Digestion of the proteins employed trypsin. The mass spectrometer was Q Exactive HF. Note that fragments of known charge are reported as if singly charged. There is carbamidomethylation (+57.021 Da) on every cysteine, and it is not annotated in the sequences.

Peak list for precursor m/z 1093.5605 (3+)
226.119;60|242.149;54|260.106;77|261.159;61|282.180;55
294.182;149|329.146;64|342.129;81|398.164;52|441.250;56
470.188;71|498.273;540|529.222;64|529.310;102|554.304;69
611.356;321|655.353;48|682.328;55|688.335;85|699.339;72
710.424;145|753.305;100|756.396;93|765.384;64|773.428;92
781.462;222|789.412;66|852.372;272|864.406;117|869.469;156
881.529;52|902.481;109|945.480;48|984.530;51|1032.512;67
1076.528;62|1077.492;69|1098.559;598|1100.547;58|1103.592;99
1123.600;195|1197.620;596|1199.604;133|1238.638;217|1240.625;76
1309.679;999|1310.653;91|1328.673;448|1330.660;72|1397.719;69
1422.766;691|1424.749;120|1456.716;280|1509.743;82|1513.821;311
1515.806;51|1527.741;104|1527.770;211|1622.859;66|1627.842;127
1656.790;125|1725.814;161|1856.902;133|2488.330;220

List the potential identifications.
#1 RTGPAATTLNDVMQAESIIADNEVAVIGFFK, probability 0.99

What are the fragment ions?
GPA internal 226.119, MQ internal 260.106, y2 294.182, NDV internal 329.146, y3 441.250, y4 498.273, b6 554.304, y5 611.356, b7 655.353, y6 710.424, b8 756.396, y7 781.462, b9 869.469, y19-H2O^2 1032.512, b11 1098.559, y10 1123.600, b12 1197.620, y11 1238.638, b24-H2O^2 1240.625, y12 1309.679, b13-H2O 1310.653, b13 1328.673, y13 1422.766, b14 1456.716, b15-H2O 1509.743, b15 1527.770, y15 1622.859, b16 1656.790, b17-H2O 1725.814, b18 1856.902

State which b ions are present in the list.
b6, b7, b8, b9, b11, b12, b13, b14, b15, b16 and b18.

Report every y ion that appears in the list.
y2, y3, y4, y5, y6, y7, y10, y11, y12, y13 and y15.

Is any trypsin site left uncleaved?
The sequence shows 1: after R1.

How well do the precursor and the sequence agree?
Theoretical m/z 1093.5624; mass error -1.7 ppm.